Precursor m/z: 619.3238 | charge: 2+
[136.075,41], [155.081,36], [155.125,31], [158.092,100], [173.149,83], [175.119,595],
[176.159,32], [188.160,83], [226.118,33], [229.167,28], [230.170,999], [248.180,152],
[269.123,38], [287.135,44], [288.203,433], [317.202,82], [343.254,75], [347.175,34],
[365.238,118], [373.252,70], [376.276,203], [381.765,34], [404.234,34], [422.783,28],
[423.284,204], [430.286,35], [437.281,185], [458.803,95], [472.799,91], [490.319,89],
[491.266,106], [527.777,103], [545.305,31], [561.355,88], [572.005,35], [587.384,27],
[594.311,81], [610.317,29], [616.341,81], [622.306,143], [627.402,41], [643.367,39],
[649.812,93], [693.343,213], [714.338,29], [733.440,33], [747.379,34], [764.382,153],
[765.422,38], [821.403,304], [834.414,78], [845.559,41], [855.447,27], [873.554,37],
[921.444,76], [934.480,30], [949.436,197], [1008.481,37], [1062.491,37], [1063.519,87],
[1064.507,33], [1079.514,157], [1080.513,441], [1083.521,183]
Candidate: [TMT6plex]-SSSMAAGLER [99%]
Molecular formula: C47[13C]4H89N14[15N]O18S
Calculated monoisotopic mass: 1236.6335 Da
Bonds covered: 9 of 9
Protein: BAR/IMD domain-containing adapter protein 2 (BAIAP2, Q9UQB8)
Location: 364-373
Taxon: Homo sapiens
Peak assignments:
[136.075,41] [n/a], [155.081,36] [n/a], [155.125,31] [n/a], [158.092,100] [y1-NH3], [173.149,83] [n/a], [175.119,595] [y1],
[176.159,32] [n/a], [188.160,83] [n/a], [226.118,33] [n/a], [229.167,28] [n/a], [230.170,999] [intact tag], [248.180,152] [n/a],
[269.123,38] [n/a], [287.135,44] [y2-NH3], [288.203,433] [n/a], [317.202,82] [b1], [343.254,75] [n/a], [347.175,34] [n/a],
[365.238,118] [n/a], [373.252,70] [n/a], [376.276,203] [n/a], [381.765,34] [n/a], [404.234,34] [b2], [422.783,28] [n/a],
[423.284,204] [n/a], [430.286,35] [n/a], [437.281,185] [n/a], [458.803,95] [n/a], [472.799,91] [n/a], [490.319,89] [n/a],
[491.266,106] [b3], [527.777,103] [n/a], [545.305,31] [y5], [561.355,88] [n/a], [572.005,35] [n/a], [587.384,27] [n/a],
[594.311,81] [a4], [610.317,29] [p-H2O++], [616.341,81] [y6], [622.306,143] [b4], [627.402,41] [n/a], [643.367,39] [n/a],
[649.812,93] [n/a], [693.343,213] [b5], [714.338,29] [n/a], [733.440,33] [n/a], [747.379,34] [y7], [764.382,153] [b6],
[765.422,38] [n/a], [821.403,304] [b7], [834.414,78] [y8], [845.559,41] [n/a], [855.447,27] [n/a], [873.554,37] [n/a],
[921.444,76] [y9], [934.480,30] [b8], [949.436,197] [n/a], [1008.481,37] [n/a], [1062.491,37] [n/a], [1063.519,87] [b9],
[1064.507,33] [n/a], [1079.514,157] [n/a], [1080.513,441] [n/a], [1083.521,183] [n/a]

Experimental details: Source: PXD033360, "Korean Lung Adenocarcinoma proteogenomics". The sample analysed here came from Homo sapiens. Sample conditions: material: lung tissue; clinical group: never-smoker lung adenocarcinoma without EGFR or ALK alteration; extract: tryptic peptides, high-pH reversed-phase fraction, global proteome; fraction: 4. Digestion of the proteins employed trypsin. Mass spectrometer: Q Exactive. Fragmentation method: HCD.